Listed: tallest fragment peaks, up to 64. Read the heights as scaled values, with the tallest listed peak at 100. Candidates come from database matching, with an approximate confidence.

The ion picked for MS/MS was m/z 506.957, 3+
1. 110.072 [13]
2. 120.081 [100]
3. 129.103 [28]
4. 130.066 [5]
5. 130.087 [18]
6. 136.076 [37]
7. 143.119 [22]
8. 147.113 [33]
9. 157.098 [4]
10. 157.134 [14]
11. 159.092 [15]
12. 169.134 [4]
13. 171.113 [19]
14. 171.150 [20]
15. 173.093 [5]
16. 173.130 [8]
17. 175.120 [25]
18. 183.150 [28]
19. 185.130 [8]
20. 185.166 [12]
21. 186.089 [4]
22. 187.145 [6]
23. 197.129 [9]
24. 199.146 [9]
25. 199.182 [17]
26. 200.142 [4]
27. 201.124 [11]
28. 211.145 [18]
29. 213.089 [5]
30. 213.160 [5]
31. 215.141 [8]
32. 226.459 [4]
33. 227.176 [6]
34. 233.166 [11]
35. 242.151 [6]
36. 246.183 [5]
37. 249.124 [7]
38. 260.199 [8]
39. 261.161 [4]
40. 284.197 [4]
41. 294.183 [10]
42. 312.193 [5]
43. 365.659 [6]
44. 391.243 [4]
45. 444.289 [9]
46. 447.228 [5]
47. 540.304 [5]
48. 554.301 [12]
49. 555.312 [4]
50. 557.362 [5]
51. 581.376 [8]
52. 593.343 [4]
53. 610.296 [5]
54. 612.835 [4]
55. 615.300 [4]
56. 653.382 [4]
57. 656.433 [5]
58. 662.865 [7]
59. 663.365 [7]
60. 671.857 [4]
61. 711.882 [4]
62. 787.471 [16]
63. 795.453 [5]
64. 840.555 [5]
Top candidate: VVPLTLDQVYMLK
Match confidence: 0.98
Molecular formula: C71H119N15O19S
Calculated monoisotopic mass: 1517.8527 Da
Intensity explained: 24%
Neutral mass: 1517.849 Da
Order taken from the database: P3-Q8
Labelled peaks: 129.103 -> y1-H2O, 130.087 -> y1-NH3, 136.076 -> imm(Y), 147.113 -> y1, 171.150 -> a2, 199.146 -> b2, 260.199 -> y2, 391.243 -> y3, 554.301 -> y4, 653.382 -> y5

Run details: The digestion used trypsin. Frag. method: HCD.